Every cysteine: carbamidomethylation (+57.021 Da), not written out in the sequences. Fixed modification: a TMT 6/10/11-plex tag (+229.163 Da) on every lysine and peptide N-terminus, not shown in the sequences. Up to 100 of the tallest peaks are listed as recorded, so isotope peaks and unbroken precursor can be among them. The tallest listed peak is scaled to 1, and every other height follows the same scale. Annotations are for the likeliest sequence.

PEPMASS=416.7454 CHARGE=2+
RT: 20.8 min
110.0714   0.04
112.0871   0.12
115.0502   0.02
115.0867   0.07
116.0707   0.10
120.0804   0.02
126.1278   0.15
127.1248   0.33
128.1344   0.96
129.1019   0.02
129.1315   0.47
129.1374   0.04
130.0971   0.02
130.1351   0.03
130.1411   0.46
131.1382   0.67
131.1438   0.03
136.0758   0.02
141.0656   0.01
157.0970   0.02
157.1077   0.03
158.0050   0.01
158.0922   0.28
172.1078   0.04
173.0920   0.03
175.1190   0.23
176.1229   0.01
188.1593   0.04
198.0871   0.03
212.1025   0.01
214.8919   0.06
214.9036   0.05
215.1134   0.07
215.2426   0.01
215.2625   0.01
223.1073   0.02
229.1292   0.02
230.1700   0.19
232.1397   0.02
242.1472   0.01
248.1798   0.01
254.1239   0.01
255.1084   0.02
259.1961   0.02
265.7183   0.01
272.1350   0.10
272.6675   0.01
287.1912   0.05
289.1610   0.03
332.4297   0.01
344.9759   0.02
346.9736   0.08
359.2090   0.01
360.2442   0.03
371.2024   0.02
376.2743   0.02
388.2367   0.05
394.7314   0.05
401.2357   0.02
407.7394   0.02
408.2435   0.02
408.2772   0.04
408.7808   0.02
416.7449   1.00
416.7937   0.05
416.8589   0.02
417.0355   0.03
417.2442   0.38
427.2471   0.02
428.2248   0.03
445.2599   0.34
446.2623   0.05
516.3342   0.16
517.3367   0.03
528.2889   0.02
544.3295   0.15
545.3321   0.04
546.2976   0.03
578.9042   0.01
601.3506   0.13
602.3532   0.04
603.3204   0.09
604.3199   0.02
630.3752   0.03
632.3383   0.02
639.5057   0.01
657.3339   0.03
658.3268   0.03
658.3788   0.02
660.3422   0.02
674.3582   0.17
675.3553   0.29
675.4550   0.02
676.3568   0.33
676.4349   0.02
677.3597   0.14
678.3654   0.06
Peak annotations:
| m/z | ion |
|---|---|
| 175.1190 | y1 |
| 232.1397 | y2 |
| 289.1610 | y3 |
| 546.2976 | y6 |
| 287.1912 | b1 |
| 388.2367 | b2 |
| 445.2599 | b3 |
| 544.3295 | b4 |
| 601.3506 | b5 |
| 157.1077 | y1-H2O |
| 158.0922 | y1-NH3 |
| 215.1134 | y2-NH3 |
| 272.1350 | y3-NH3 |
| 371.2024 | y4-NH3 |
| 428.2248 | y5-NH3 |
| 528.2889 | y6-H2O |
| 427.2471 | b3-H2O |
| 259.1961 | a1 |
| 360.2442 | a2 |
| 516.3342 | a4 |
| 407.7394 | precursor-H2O^2+ |
| 416.7449 | precursor^2+ |
| 112.0871 | immonium R-NH3 |
| 230.1700 | whole tag |
| 126.1278 | reporter ion |
| 127.1248 | reporter ion |
| 128.1344 | reporter ion |
| 129.1315 | reporter ion |
| 129.1374 | reporter ion |
| 130.1351 | reporter ion |
| 130.1411 | reporter ion |
| 131.1382 | reporter ion |
| 131.1438 | reporter ion |
| 176.1229 | y1 13C |
| 408.2435 | precursor-H2O^2+ 13C |
| 446.2623 | b3 13C |
| 517.3367 | a4 13C |
| 545.3321 | b4 13C |
| 602.3532 | b5 13C |
Leading candidate: GTGVGGR, 98%
Modifications: only the fixed ones
Mass error: -0.4 ppm
Bond coverage: 6 of 6
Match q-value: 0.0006
Measured neutral mass: 831.476 Da
Residues the ladder does not order: none

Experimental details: Proteolysis: trypsin.